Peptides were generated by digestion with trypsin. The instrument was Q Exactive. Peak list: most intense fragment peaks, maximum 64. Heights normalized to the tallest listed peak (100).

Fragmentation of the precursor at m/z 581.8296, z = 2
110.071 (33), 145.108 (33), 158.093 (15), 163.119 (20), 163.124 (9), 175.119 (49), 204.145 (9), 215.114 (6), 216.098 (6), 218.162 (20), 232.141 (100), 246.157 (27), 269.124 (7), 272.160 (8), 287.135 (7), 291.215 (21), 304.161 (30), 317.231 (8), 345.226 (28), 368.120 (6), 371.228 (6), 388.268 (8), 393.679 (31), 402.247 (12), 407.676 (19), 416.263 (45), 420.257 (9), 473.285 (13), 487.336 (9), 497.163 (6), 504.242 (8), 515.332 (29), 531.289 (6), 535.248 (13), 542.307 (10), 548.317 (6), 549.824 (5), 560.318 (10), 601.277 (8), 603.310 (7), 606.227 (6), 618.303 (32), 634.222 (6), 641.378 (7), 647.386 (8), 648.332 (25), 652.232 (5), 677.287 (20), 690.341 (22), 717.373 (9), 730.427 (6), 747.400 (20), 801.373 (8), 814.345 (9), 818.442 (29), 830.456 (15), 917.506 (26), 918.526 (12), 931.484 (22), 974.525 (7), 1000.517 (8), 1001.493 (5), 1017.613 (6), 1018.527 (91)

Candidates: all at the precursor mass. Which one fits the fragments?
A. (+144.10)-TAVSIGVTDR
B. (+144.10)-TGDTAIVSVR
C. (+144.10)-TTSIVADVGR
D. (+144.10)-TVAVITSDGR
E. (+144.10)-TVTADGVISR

Best fit: D

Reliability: 99%
Identified fragments: [(232.14, "y2"), (175.12, "y1"), (416.26, "b3"), (145.11, "tag ion"), (515.33, "b4"), (818.44, "y8"), (345.23, "b2"), (246.16, "b1"), (917.51, "y9"), (648.33, "y6"), (218.16, "a1"), (747.40, "y7"), (158.09, "y1-NH3"), (535.25, "y5"), (487.34, "a4"), (317.23, "a2"), (388.27, "a3"), (215.11, "y2-NH3")]